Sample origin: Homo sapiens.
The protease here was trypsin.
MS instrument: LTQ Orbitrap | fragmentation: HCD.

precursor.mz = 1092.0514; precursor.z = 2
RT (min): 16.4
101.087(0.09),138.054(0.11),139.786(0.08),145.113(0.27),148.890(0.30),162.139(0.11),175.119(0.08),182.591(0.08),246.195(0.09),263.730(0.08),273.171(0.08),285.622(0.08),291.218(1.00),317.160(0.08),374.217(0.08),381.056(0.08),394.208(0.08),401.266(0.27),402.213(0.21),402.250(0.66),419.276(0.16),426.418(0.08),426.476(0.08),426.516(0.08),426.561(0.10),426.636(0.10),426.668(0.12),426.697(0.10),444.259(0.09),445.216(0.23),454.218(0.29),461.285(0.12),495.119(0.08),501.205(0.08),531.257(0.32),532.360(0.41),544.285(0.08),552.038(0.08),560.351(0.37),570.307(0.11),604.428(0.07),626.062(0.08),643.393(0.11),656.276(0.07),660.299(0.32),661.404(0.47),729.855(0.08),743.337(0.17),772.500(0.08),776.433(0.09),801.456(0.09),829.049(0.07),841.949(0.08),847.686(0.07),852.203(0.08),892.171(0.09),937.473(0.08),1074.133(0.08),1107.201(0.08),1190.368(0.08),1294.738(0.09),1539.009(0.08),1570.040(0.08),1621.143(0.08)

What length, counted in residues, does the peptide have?
Residues: 14.

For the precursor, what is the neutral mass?
Applying (m/z − 1.00728) × 2 yields 2182.088 Da.

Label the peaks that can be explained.
y1 at 291.22; y2-NH3 at 402.25; y4 at 661.40; y3 at 532.36; b3 at 531.26; b4 at 660.30; y2-H2O at 401.27; b2 at 402.21; b5-CH4SO at 743.34; y2 at 419.28; y4-H2O at 643.39; y5 at 776.43; a2 at 374.22; b1 at 273.17

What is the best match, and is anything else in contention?
[iTRAQ4plex]-QEEEM[Oxidation]QAK[iTRAQ4plex]EDELQK[iTRAQ4plex] - firm, 99%

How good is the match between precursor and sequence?
m/z calculated: 1092.0467. Resulting error: +4.3 ppm.

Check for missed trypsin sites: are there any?
The missed-cleavage count is 1, with no cut after K8.

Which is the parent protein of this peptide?
Myosin-11 (MYH11, P35749), residues 850 to 863.